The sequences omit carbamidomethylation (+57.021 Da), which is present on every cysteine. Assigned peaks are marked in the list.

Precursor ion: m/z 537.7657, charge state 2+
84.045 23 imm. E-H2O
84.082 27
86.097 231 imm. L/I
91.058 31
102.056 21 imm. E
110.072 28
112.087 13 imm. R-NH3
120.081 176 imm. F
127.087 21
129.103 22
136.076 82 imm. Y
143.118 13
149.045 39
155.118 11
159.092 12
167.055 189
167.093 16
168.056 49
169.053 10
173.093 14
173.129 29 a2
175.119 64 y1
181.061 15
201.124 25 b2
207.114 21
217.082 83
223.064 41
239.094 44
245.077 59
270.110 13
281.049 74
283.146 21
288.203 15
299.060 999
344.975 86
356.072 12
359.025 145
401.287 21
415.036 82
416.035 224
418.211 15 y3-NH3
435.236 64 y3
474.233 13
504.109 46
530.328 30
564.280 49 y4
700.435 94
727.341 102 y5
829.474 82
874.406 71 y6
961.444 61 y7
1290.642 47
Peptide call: LSFYEPYR
Confidence in the match: near certain, 99%
Molecular formula: C52H71N11O14
Monoisotopic mass: 1073.5182 Da
Share of listed intensity explained: 27%
Backbone bonds with an ion: 6 of 7
Observed mass: 1073.517 Da
Stretches of unproven order: P6-Y7

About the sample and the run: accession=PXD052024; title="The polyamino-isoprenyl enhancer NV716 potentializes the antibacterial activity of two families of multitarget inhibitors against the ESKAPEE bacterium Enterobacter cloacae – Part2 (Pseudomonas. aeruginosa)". Source organism: Pseudomonas aeruginosa BWHPSA046. The sample: strain: PAO1; material: total cell lysate; extract: streptavidin enrichment of desthiobiotin-clicked proteins. Proteins were digested with trypsin. The peptides were measured on Q Exactive Plus. Fragment peaks have been charge-reduced to 1+ wherever their charge could be determined.